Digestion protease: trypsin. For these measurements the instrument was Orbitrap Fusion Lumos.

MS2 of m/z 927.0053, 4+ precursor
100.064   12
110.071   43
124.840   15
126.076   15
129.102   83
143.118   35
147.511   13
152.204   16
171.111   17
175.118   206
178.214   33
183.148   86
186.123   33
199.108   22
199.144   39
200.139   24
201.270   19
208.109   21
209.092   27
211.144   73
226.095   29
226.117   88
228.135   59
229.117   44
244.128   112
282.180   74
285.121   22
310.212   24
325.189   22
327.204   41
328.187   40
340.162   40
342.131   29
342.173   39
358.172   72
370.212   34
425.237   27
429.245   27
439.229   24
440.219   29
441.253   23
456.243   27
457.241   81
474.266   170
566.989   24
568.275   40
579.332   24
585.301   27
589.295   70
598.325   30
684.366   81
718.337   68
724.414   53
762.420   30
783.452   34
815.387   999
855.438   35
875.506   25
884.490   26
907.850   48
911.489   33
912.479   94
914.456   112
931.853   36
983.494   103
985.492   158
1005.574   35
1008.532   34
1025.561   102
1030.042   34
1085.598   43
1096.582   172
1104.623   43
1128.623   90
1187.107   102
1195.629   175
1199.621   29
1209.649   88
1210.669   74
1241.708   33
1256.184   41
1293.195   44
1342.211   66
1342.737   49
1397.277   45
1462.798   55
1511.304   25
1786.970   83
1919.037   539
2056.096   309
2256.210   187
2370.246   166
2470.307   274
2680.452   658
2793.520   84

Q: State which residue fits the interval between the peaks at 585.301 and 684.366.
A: The distance between the peaks is 99.065, which fits the residue mass of valine (V), 99.068.

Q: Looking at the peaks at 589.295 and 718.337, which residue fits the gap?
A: It works out to 129.042, which fits glutamate (E) (residue mass 129.043).

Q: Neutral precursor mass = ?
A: 3703.992 Da, i.e. (m/z − 1.00728) × 4.

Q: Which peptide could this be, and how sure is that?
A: DKNVQVVELPIVDSLHPRPPYLPLAVPEDLADR - 0.99

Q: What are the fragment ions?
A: imm H 110.071, y1 175.118, int. LP-CO 183.148, int. VV 199.144, int. VQ-CO 200.139, int. LP 211.144, b2-H2O 226.117, int. VQ 228.135, int. VE 229.117, b2 244.128, int. PLA 282.180, int. PIV 310.212, int. VQV 327.204, int. VVE 328.187, b3-H2O 340.162, int. PED 342.131, b3 358.172, int. PIVD 425.237, a4 429.245, b4-H2O 439.229, b4-NH3 440.219, int. QVVE 456.243, b4 457.241, y4 474.266, b5-NH3 568.275, b5 585.301, y5 589.295, y11 2+ 598.325, b6 684.366, y6 718.337, int. PRPPYL 724.414, y7 815.387, y16 2+ 911.489, b8 912.479, y8 914.456, y25 3+ 931.853, y9 985.492, b9-NH3 1008.532, b9 1025.561, y11 1195.629, y25 2+ 1397.277, b16 1786.970, y17 1919.037, y18 2056.096, y20 2256.210, y22 2470.307, y24 2680.452, y25 2793.520

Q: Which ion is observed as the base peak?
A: m/z 815.387 is y7: the last 7 residues (PEDLADR), charge 1+.

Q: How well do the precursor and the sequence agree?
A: m/z (calc) = 927.0057; error = -0.4 ppm.

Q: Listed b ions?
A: b2, b3, b4, b5, b6, b8, b9 and b16.